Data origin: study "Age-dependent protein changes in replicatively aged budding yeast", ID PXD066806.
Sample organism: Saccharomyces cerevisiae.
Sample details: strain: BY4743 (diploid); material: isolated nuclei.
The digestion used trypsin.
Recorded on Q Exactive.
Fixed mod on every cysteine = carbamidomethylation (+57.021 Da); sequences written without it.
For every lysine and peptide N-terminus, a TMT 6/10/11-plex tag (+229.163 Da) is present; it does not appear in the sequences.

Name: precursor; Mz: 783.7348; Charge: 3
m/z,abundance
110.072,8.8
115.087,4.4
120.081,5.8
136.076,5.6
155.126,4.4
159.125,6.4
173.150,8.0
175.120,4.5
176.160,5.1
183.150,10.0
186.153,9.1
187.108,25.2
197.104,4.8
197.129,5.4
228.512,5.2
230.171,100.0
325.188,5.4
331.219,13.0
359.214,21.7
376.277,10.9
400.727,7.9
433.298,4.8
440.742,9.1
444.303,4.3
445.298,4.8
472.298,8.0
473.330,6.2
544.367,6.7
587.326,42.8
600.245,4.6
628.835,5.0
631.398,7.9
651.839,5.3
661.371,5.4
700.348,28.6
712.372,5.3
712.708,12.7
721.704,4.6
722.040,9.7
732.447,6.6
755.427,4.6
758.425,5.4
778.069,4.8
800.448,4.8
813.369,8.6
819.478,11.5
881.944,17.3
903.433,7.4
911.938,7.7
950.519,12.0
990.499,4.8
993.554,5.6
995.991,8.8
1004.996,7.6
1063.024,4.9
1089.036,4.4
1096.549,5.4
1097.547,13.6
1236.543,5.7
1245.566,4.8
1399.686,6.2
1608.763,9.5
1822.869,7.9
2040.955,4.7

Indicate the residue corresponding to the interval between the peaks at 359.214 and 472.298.
The spacing comes out at 113.084. That corresponds to leucine or isoleucine (L/I), residue mass 113.084.

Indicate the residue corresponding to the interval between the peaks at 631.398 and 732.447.
Here the gap is 101.049, a match for threonine (T) with its residue mass of 101.048.

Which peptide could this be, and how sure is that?
- EIDGRPINCDMSTSKPA, probability 0.99

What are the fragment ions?
187.108: y2, 230.171: intact tag, 325.188: internal PIN, 331.219: a1, 359.214: b1, 400.727: b5²⁺, 440.742: b6-NH3²⁺, 444.303: a2, 445.298: internal SK, 472.298: b2, 544.367: y3, 587.326: b3, 600.245: internal PINCD, 631.398: y4, 700.348: b10²⁺, 732.447: y5, 778.069: precursor-NH3³⁺, 800.448: b5, 819.478: y6, 881.944: y14²⁺, 950.519: y7, 993.554: b7-NH3, 995.991: y16²⁺, 1399.686: b10

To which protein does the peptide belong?
Nuclear localization sequence-binding protein (NSR1, P27476), residues 233 to 249.